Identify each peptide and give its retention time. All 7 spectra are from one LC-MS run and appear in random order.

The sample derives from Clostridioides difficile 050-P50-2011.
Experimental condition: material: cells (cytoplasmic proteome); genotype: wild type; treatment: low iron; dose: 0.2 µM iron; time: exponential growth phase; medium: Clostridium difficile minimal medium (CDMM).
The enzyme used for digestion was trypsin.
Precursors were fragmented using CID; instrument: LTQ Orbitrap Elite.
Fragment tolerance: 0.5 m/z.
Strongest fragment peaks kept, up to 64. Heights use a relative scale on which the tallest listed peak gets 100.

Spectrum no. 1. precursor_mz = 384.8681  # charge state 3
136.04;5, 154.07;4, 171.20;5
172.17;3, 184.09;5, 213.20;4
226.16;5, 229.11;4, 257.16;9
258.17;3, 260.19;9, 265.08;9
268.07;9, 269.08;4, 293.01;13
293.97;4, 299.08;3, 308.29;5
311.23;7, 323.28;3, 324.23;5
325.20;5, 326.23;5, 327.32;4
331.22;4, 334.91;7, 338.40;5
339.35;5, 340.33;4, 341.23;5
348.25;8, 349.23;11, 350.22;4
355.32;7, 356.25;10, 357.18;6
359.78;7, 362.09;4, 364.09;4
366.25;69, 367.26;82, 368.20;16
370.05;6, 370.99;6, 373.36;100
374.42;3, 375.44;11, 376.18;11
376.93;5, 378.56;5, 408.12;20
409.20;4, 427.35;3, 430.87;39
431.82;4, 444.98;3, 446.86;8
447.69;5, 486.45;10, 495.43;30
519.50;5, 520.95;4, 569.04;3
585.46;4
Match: YEDLRSELK [99%]
Ion assignments:
136.04;5 <none>, 154.07;4 <none>, 171.20;5 <none>
172.17;3 <none>, 184.09;5 <none>, 213.20;4 <none>
226.16;5 <none>, 229.11;4 <none>, 257.16;9 <none>
258.17;3 <none>, 260.19;9 <y2+>, 265.08;9 <a2+>
268.07;9 <none>, 269.08;4 <none>, 293.01;13 <b2+>
293.97;4 <none>, 299.08;3 <none>, 308.29;5 <none>
311.23;7 <none>, 323.28;3 <none>, 324.23;5 <none>
325.20;5 <none>, 326.23;5 <none>, 327.32;4 <none>
331.22;4 <none>, 334.91;7 <none>, 338.40;5 <none>
339.35;5 <none>, 340.33;4 <none>, 341.23;5 <none>
348.25;8 <none>, 349.23;11 <none>, 350.22;4 <none>
355.32;7 <none>, 356.25;10 <none>, 357.18;6 <none>
359.78;7 <none>, 362.09;4 <none>, 364.09;4 <none>
366.25;69 <none>, 367.26;82 <none>, 368.20;16 <none>
370.05;6 <none>, 370.99;6 <none>, 373.36;100 <y6++>
374.42;3 <none>, 375.44;11 <none>, 376.18;11 <none>
376.93;5 <none>, 378.56;5 <none>, 408.12;20 <b3+>
409.20;4 <b3+ iso1>, 427.35;3 <none>, 430.87;39 <y7++>
431.82;4 <none>, 444.98;3 <none>, 446.86;8 <none>
447.69;5 <none>, 486.45;10 <y8-H2O++>, 495.43;30 <y8++>
519.50;5 <none>, 520.95;4 <none>, 569.04;3 <none>
585.46;4 <none>
Elution time: 40.0 minutes

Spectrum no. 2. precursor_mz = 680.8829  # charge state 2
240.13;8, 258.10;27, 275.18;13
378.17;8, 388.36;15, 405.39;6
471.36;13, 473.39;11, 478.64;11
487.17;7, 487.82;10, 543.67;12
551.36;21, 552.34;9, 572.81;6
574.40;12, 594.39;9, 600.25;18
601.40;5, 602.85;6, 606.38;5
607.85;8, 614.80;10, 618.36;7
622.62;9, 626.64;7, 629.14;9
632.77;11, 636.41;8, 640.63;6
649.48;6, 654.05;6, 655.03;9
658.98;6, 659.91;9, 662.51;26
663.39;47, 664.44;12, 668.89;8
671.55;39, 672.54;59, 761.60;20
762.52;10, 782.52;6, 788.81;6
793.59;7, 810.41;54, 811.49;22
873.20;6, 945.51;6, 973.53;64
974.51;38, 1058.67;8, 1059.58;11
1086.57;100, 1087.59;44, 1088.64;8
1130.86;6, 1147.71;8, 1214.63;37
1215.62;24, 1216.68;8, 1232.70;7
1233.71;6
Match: NVTREPIYIQK [99%]
Ion assignments:
240.13;8 <none>, 258.10;27 <y2-NH3+>, 275.18;13 <y2+>
378.17;8 <none>, 388.36;15 <y3+>, 405.39;6 <none>
471.36;13 <b4+>, 473.39;11 <none>, 478.64;11 <none>
487.17;7 <none>, 487.82;10 <none>, 543.67;12 <none>
551.36;21 <y4+>, 552.34;9 <y4+ iso1>, 572.81;6 <none>
574.40;12 <y9++>, 594.39;9 <none>, 600.25;18 <b5+>
601.40;5 <b5+ iso1>, 602.85;6 <none>, 606.38;5 <none>
607.85;8 <b10++>, 614.80;10 <none>, 618.36;7 <none>
622.62;9 <none>, 626.64;7 <none>, 629.14;9 <none>
632.77;11 <none>, 636.41;8 <none>, 640.63;6 <none>
649.48;6 <none>, 654.05;6 <none>, 655.03;9 <none>
658.98;6 <none>, 659.91;9 <none>, 662.51;26 <none>
663.39;47 <none>, 664.44;12 <y5+>, 668.89;8 <none>
671.55;39 <precursor-H2O++>, 672.54;59 <none>, 761.60;20 <y6+>
762.52;10 <y6+ iso1>, 782.52;6 <a7+>, 788.81;6 <none>
793.59;7 <none>, 810.41;54 <b7+>, 811.49;22 <b7+ iso1>
873.20;6 <none>, 945.51;6 <a8+>, 973.53;64 <b8+>
974.51;38 <b8+ iso1>, 1058.67;8 <a9+>, 1059.58;11 <none>
1086.57;100 <b9+>, 1087.59;44 <b9+ iso1>, 1088.64;8 <none>
1130.86;6 <none>, 1147.71;8 <y9+>, 1214.63;37 <b10+>
1215.62;24 <b10+ iso1>, 1216.68;8 <none>, 1232.70;7 <none>
1233.71;6 <none>
Elution time: 33.4 minutes

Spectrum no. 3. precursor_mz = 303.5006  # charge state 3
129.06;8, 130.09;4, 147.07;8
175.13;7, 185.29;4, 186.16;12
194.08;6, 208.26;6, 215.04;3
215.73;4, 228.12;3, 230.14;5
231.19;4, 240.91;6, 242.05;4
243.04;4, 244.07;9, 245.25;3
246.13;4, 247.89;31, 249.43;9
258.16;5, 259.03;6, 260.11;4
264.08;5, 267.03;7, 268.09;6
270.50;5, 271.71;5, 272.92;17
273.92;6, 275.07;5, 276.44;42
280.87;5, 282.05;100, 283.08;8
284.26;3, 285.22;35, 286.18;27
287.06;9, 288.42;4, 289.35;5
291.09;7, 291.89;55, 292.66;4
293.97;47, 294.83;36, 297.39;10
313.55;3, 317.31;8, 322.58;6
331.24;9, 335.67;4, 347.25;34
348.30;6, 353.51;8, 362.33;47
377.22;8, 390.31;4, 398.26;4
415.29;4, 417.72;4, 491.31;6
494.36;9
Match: GKTQM(ox)VTK [99%]
Ion assignments:
129.06;8 <y1-H2O+>, 130.09;4 <none>, 147.07;8 <y1+>
175.13;7 <none>, 185.29;4 <none>, 186.16;12 <b2+>
194.08;6 <none>, 208.26;6 <none>, 215.04;3 <none>
215.73;4 <none>, 228.12;3 <none>, 230.14;5 <none>
231.19;4 <none>, 240.91;6 <none>, 242.05;4 <none>
243.04;4 <none>, 244.07;9 <none>, 245.25;3 <none>
246.13;4 <none>, 247.89;31 <y4++>, 249.43;9 <none>
258.16;5 <none>, 259.03;6 <none>, 260.11;4 <none>
264.08;5 <none>, 267.03;7 <none>, 268.09;6 <none>
270.50;5 <none>, 271.71;5 <none>, 272.92;17 <none>
273.92;6 <none>, 275.07;5 <none>, 276.44;42 <none>
280.87;5 <none>, 282.05;100 <b5++>, 283.08;8 <none>
284.26;3 <none>, 285.22;35 <none>, 286.18;27 <none>
287.06;9 <none>, 288.42;4 <none>, 289.35;5 <none>
291.09;7 <none>, 291.89;55 <none>, 292.66;4 <none>
293.97;47 <none>, 294.83;36 <none>, 297.39;10 <none>
313.55;3 <none>, 317.31;8 <none>, 322.58;6 <none>
331.24;9 <b6++>, 335.67;4 <none>, 347.25;34 <y3+>
348.30;6 <none>, 353.51;8 <none>, 362.33;47 <y6++>
377.22;8 <none>, 390.31;4 <none>, 398.26;4 <none>
415.29;4 <b4+>, 417.72;4 <none>, 491.31;6 <none>
494.36;9 <y4+>
Elution time: 5.6 minutes

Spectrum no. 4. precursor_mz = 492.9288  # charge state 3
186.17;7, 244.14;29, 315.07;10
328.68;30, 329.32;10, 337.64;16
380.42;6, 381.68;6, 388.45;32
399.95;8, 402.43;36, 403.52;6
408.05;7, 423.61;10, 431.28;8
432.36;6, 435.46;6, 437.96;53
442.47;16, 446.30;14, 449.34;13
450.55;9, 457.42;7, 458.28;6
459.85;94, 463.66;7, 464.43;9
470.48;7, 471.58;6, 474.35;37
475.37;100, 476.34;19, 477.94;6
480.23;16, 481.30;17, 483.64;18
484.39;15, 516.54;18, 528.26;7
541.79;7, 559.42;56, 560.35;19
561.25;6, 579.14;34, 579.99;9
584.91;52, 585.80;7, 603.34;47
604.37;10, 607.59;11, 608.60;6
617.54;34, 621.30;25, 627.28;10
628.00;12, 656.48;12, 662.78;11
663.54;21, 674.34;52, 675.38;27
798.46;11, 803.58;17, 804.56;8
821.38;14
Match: GKIFLPFADEDPK [99%]
Ion assignments:
186.17;7 <b2+>, 244.14;29 <y2+>, 315.07;10 <none>
328.68;30 <b6++ or y6-H2O++>, 329.32;10 <none>, 337.64;16 <y6++>
380.42;6 <none>, 381.68;6 <none>, 388.45;32 <none>
399.95;8 <none>, 402.43;36 <b7++>, 403.52;6 <none>
408.05;7 <none>, 423.61;10 <none>, 431.28;8 <none>
432.36;6 <none>, 435.46;6 <none>, 437.96;53 <b8++>
442.47;16 <none>, 446.30;14 <b4+>, 449.34;13 <none>
450.55;9 <none>, 457.42;7 <none>, 458.28;6 <none>
459.85;94 <y8++>, 463.66;7 <none>, 464.43;9 <none>
470.48;7 <none>, 471.58;6 <none>, 474.35;37 <y12+++>
475.37;100 <none>, 476.34;19 <none>, 477.94;6 <none>
480.23;16 <none>, 481.30;17 <none>, 483.64;18 <none>
484.39;15 <none>, 516.54;18 <y9++>, 528.26;7 <none>
541.79;7 <none>, 559.42;56 <b5+>, 560.35;19 <b5+ iso1>
561.25;6 <none>, 579.14;34 <none>, 579.99;9 <none>
584.91;52 <none>, 585.80;7 <none>, 603.34;47 <y5+>
604.37;10 <y5+ iso1>, 607.59;11 <none>, 608.60;6 <none>
617.54;34 <b11++>, 621.30;25 <none>, 627.28;10 <none>
628.00;12 <none>, 656.48;12 <b6+>, 662.78;11 <none>
663.54;21 <none>, 674.34;52 <y6+>, 675.38;27 <y6+ iso1>
798.46;11 <none>, 803.58;17 <b7+>, 804.56;8 <b7+ iso1>
821.38;14 <y7+>
Elution time: 61.8 minutes

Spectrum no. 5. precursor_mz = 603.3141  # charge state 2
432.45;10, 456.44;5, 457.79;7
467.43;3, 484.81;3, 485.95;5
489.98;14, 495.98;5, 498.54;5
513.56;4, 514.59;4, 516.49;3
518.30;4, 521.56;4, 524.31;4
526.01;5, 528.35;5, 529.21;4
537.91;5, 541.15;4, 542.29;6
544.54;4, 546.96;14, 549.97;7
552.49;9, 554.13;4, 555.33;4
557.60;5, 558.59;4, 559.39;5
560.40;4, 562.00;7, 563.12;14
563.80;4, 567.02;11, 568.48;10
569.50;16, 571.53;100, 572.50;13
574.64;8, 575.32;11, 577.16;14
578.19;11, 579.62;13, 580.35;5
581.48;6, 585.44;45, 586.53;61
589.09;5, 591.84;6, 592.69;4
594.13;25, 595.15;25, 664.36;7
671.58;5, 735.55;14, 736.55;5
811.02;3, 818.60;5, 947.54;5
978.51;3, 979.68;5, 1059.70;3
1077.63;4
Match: LNDKAM(ox)EQLK [99%]
Ion assignments:
432.45;10 <y7++>, 456.44;5 <none>, 457.79;7 <none>
467.43;3 <none>, 484.81;3 <none>, 485.95;5 <none>
489.98;14 <y8++>, 495.98;5 <none>, 498.54;5 <none>
513.56;4 <none>, 514.59;4 <none>, 516.49;3 <none>
518.30;4 <none>, 521.56;4 <none>, 524.31;4 <b5-H2O+>
526.01;5 <none>, 528.35;5 <none>, 529.21;4 <none>
537.91;5 <none>, 541.15;4 <none>, 542.29;6 <b5+>
544.54;4 <none>, 546.96;14 <y9++>, 549.97;7 <none>
552.49;9 <none>, 554.13;4 <none>, 555.33;4 <none>
557.60;5 <none>, 558.59;4 <none>, 559.39;5 <none>
560.40;4 <none>, 562.00;7 <none>, 563.12;14 <none>
563.80;4 <none>, 567.02;11 <none>, 568.48;10 <none>
569.50;16 <none>, 571.53;100 <none>, 572.50;13 <none>
574.64;8 <none>, 575.32;11 <none>, 577.16;14 <none>
578.19;11 <none>, 579.62;13 <none>, 580.35;5 <none>
581.48;6 <none>, 585.44;45 <none>, 586.53;61 <none>
589.09;5 <none>, 591.84;6 <none>, 592.69;4 <none>
594.13;25 <precursor-H2O++>, 595.15;25 <precursor-NH3++>, 664.36;7 <y5+>
671.58;5 <none>, 735.55;14 <y6+>, 736.55;5 <y6+ iso1>
811.02;3 <none>, 818.60;5 <none>, 947.54;5 <none>
978.51;3 <y8+>, 979.68;5 <none>, 1059.70;3 <none>
1077.63;4 <none>
Elution time: 18.8 minutes

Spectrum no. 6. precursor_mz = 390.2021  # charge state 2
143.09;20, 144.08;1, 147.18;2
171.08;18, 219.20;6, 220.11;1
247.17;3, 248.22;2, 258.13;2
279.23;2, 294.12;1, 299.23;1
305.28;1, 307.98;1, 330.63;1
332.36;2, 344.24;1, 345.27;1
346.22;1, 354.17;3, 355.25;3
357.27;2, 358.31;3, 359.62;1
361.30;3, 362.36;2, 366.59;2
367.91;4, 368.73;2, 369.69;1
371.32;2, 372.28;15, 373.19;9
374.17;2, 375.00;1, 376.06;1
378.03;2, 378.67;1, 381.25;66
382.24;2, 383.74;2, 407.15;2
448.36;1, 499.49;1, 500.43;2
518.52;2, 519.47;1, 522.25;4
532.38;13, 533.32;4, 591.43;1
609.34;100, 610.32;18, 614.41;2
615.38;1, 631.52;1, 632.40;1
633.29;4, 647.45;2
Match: GISDLM(ox)K [99%]
Ion assignments:
143.09;20 <a2+>, 144.08;1 <none>, 147.18;2 <y1+>
171.08;18 <b2+>, 219.20;6 <none>, 220.11;1 <none>
247.17;3 <none>, 248.22;2 <none>, 258.13;2 <b3+>
279.23;2 <none>, 294.12;1 <none>, 299.23;1 <none>
305.28;1 <none>, 307.98;1 <none>, 330.63;1 <none>
332.36;2 <none>, 344.24;1 <none>, 345.27;1 <none>
346.22;1 <none>, 354.17;3 <none>, 355.25;3 <none>
357.27;2 <none>, 358.31;3 <none>, 359.62;1 <none>
361.30;3 <none>, 362.36;2 <none>, 366.59;2 <none>
367.91;4 <none>, 368.73;2 <none>, 369.69;1 <none>
371.32;2 <none>, 372.28;15 <none>, 373.19;9 <b4+>
374.17;2 <b4+ iso1>, 375.00;1 <none>, 376.06;1 <none>
378.03;2 <none>, 378.67;1 <none>, 381.25;66 <precursor-H2O++>
382.24;2 <none>, 383.74;2 <none>, 407.15;2 <none>
448.36;1 <none>, 499.49;1 <none>, 500.43;2 <none>
518.52;2 <none>, 519.47;1 <none>, 522.25;4 <y4+>
532.38;13 <none>, 533.32;4 <none>, 591.43;1 <none>
609.34;100 <y5+>, 610.32;18 <y5+ iso1>, 614.41;2 <none>
615.38;1 <none>, 631.52;1 <none>, 632.40;1 <none>
633.29;4 <b6+>, 647.45;2 <none>
Elution time: 27.6 minutes

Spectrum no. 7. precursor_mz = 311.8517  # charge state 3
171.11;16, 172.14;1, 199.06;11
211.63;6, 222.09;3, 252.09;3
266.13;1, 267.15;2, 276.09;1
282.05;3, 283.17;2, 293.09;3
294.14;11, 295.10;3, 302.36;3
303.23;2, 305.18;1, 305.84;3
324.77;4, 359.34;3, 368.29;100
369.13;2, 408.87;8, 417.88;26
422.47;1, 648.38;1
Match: VVSPEFKK [99%]
Ion assignments:
171.11;16 <a2+>, 172.14;1 <none>, 199.06;11 <b2+>
211.63;6 <y3++>, 222.09;3 <none>, 252.09;3 <none>
266.13;1 <none>, 267.15;2 <none>, 276.09;1 <none>
282.05;3 <none>, 283.17;2 <none>, 293.09;3 <none>
294.14;11 <none>, 295.10;3 <none>, 302.36;3 <none>
303.23;2 <none>, 305.18;1 <none>, 305.84;3 <none>
324.77;4 <y5++>, 359.34;3 <y6-H2O++>, 368.29;100 <y6++>
369.13;2 <none>, 408.87;8 <y7-H2O++>, 417.88;26 <y7++>
422.47;1 <none>, 648.38;1 <y5+>
Elution time: 23.3 minutes